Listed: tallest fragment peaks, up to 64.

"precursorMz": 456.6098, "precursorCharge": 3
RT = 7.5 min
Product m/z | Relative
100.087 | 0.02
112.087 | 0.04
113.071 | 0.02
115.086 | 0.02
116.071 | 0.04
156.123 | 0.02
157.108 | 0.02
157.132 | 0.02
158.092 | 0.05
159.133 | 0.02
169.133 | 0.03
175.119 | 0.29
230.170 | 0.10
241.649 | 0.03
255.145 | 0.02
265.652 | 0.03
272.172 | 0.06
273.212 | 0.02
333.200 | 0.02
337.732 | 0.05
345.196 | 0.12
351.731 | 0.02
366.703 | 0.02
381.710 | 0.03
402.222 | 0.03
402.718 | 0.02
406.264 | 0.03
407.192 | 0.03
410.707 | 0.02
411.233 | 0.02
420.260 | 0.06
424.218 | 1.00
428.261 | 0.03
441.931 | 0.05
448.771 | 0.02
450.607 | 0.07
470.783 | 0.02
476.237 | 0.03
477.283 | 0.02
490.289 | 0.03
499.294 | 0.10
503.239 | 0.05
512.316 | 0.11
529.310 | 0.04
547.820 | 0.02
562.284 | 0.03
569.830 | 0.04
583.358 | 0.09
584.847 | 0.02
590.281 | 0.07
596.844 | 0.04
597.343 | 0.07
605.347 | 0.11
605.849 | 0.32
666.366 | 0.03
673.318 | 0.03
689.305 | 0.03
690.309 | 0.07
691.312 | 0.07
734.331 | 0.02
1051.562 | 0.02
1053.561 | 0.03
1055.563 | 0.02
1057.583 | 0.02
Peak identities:
- 175.12: y1
- 428.26: y4
- 529.31: y5
- 666.37: y6
- 512.32: y7++
- 345.20: b1
- 351.73: b2++
- 420.26: b3++
- 470.78: b4++
- 499.29: b5++
- 547.82: b6++
- 157.11: y1-H2O
- 158.09: y1-NH3
- 411.23: y4-NH3
- 490.29: b5-H2O++
- 450.61: precursor-H2O+++
- 112.09: imm R-NH3
- 230.17: whole tag
ID: [+229.1629]-DK[+229.1629]HTGPVR (confidence 0.99)
Modifications: a TMT 6/10/11-plex tag on the N-terminus and a TMT 6/10/11-plex tag on K2
Calculated mass: 1366.8087 Da
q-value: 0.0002
From protein: Protein transport protein Sec31A (SEC31A, Q5F3X8)
Protein positions: 119-126
Neutral mass: 1366.808 Da
Order not fixed by the main ion series: none

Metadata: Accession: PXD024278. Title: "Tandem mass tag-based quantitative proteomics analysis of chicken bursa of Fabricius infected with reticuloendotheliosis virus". Sample species: Gallus gallus. The sample: strain: specific-pathogen-free chicken; material: bursa of Fabricius; fraction: 5. Digestion protease: trypsin. Acquisition details: instrument Q Exactive Plus, fragmentation HCD.